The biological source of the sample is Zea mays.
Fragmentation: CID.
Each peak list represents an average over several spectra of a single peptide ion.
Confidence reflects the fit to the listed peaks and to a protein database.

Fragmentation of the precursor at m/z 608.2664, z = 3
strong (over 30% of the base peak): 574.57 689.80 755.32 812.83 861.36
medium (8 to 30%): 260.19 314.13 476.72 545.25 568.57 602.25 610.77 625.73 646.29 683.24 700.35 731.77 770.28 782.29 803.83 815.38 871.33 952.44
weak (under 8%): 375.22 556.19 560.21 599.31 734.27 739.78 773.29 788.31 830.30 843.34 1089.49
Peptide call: TPDMSAMHHDTSHDLK
Est. probability: 99%
PTMs: none
Chemical formula: C74H115N23O27S2
Calculated monoisotopic mass: 1821.7774 Da
Intensity explained: 85%
Bonds covered: 13 of 15
Order taken from the database: S12-H13, L15-K16
Matched peaks: y2 +LK 260.19, y3 +D 375.22, y5 +SH 599.31, y6 +T 700.35, y7 +D 815.38, y8 +H 952.44, y8^2+ 476.72, y9 +H 1089.49, y9^2+ 545.25, y10^2+ +M 610.77, y11^2+ +A 646.29, y12^2+ +S 689.80, y13^2+ +M 755.32, y14^2+ +D 812.83, y15^2+ +P 861.36, y15^3+ 574.57, b3 +TPD 314.13, b7 734.27, b8 +H 871.33, b14^2+ 782.29, y14-H2O^2+ 803.83, b14-H2O^2+ 773.29, a8 843.34, prec-H2O^3+ 602.25